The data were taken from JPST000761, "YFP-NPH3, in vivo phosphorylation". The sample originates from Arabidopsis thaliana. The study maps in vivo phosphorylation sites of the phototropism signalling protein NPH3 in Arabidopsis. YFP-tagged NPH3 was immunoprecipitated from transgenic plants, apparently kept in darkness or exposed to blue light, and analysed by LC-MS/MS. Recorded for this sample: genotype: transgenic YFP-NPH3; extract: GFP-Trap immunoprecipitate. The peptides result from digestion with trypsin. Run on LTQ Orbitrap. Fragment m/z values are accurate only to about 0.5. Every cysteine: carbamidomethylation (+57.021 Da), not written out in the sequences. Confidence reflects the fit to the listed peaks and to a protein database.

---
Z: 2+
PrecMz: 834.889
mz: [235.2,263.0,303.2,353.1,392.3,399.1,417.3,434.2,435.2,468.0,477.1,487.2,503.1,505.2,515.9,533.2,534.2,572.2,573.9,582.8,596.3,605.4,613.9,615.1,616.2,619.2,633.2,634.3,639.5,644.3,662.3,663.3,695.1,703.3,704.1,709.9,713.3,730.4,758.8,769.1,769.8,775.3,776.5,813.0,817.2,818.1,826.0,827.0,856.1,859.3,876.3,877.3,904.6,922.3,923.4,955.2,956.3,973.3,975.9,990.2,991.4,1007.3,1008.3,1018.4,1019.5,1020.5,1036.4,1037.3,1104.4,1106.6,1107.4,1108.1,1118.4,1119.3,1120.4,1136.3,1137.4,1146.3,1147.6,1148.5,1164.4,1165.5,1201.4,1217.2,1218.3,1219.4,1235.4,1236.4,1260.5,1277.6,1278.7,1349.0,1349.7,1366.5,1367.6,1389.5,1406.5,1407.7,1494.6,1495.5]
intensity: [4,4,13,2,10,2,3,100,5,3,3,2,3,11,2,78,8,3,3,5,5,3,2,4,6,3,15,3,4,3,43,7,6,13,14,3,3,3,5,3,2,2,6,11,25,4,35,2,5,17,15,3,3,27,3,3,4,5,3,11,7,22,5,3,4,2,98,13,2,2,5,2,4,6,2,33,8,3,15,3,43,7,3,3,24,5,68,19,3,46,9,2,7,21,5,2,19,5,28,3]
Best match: YVELQNEMEVMQR
Confidence: very high, 99%
Also possible: none
Monoisotopic mass: 1667.7647 Da; Bonds covered: 11 of 12; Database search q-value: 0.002; Neutral mass: 1667.763 Da
Peak labels: 263.0 b2 | 303.2 y2 | 392.3 b3 | 434.2 y3 | 435.2 y3 13C | 487.2 b4-H2O | 505.2 b4 | 533.2 y4 | 534.2 y4 13C | 616.2 b5-NH3 | 633.2 b5 | 634.3 b5 13C | 644.3 y5-H2O | 662.3 y5 | 663.3 y5 13C | 704.1 y11^2 | 775.3 y6-H2O | 826.0 precursor-H2O^2 | 859.3 b7-NH3 | 876.3 b7 | 877.3 b7 13C | 922.3 y7 | 923.4 y7 13C | 990.2 b8-NH3 | 991.4 b8-NH3 13C | 1007.3 b8 | 1008.3 b8 13C | 1018.4 y8-H2O | 1036.4 y8 | 1037.3 y8 13C | 1118.4 b9-H2O | 1119.3 b9-NH3 | 1120.4 b9-NH3 13C | 1136.3 b9 | 1137.4 b9 13C | 1164.4 y9 | 1165.5 y9 13C | 1235.4 b10 | 1236.4 b10 13C | 1260.5 y10-NH3 | 1277.6 y10 | 1278.7 y10 13C | 1366.5 b11 | 1367.6 b11 13C | 1389.5 y11-NH3 | 1406.5 y11 | 1494.6 b12 | 1495.5 b12 13C